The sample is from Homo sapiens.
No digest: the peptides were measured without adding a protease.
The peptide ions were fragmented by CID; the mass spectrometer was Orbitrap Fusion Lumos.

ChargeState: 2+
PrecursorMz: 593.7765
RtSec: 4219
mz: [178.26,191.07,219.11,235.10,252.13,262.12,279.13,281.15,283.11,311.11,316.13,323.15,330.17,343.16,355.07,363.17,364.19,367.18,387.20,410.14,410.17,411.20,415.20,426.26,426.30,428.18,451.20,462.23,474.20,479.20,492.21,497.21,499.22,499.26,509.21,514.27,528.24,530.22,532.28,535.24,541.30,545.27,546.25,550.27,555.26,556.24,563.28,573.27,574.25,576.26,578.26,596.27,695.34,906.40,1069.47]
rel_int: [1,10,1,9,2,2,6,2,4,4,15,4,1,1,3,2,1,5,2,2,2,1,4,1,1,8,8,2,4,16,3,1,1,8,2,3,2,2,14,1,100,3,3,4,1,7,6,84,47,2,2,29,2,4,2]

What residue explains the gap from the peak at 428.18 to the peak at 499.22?
Observed difference: 71.04. Matching residue: alanine (A). Residue mass: 71.04.

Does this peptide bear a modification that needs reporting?
Yes. Reportable: oxidation on M8.

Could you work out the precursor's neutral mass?
Computed: 1185.538 Da. Method: (m/z − 1.00728) × 2.

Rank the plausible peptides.
ETFNVPAM[Oxidation]YV (near certain, 99%)

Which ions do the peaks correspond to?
{"int. FN": 262.12, "y2": 281.15, "int. M[Oxidation]Y-CO": 283.11, "int. M[Oxidation]Y": 311.11, "int. PAM[Oxidation]": 316.13, "int. TFN": 363.17, "y3-CH4SO": 364.19, "y3-H2O": 410.17, "int. VPAM[Oxidation]": 415.20, "y3": 428.18, "int. TFNV": 462.23, "b4-H2O": 474.20, "int. PAM[Oxidation]Y": 479.20, "b4": 492.21, "y4": 499.22, "y5-CH4SO": 532.28, "b5-H2O": 573.27, "b5-NH3": 574.25, "y5": 596.27, "y6": 695.34, "b8": 906.40, "b9": 1069.47}

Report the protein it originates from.
Actin, alpha skeletal muscle (ACTA1, P68133), residues 127 to 136; number of other genes with the same peptide: 3.

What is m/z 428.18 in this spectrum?
Assignment for m/z 428.18: y3, i.e. the last 3 residues (MYV), charge 1+.